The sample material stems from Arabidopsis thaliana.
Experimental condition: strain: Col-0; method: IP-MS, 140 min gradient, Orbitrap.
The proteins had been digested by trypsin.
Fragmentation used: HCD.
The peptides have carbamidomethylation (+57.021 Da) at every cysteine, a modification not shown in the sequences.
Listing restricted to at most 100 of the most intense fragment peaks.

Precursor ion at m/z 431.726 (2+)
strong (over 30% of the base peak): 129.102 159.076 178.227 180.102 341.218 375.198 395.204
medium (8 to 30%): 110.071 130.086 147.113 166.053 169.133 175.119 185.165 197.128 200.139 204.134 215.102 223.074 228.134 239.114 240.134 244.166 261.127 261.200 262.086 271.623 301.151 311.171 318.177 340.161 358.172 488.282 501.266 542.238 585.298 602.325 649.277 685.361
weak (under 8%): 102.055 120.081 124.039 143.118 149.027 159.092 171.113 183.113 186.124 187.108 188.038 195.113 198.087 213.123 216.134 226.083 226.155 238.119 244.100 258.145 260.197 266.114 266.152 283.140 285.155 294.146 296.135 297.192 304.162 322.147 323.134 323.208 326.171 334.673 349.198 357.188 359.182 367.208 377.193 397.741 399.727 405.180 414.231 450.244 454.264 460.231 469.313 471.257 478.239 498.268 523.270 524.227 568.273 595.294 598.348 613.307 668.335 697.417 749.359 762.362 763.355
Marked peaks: 147.113 y1 +K, 204.134 y2 +G, 318.177 y3 +N, 375.198 y4 +G, 488.282 y5 +L, 602.325 y6 +N, 749.359 y7 +M(+15.99), 261.127 b2 +LM(+15.99), 129.102 y1-H2O, 130.086 y1-NH3, 186.124 y2-H2O, 187.108 y2-NH3, 301.151 y3-NH3, 357.188 y4-H2O, 358.172 y4-NH3, 471.257 y5-NH3, 585.298 y6-NH3, 685.361 y7-CH4SO, 197.128 b2-CH4SO, 311.171 b3-CH4SO, 399.727 precursor-CH4SO++
What it could be:
* LM(+15.99)NLGNGK, probability 99%
Calculated mass: 861.4378 Da | Share of listed intensity explained: 29% | Bonds covered: 7 of 7 | Measured neutral mass: 861.437 Da | Residues whose order the peaks leave open: none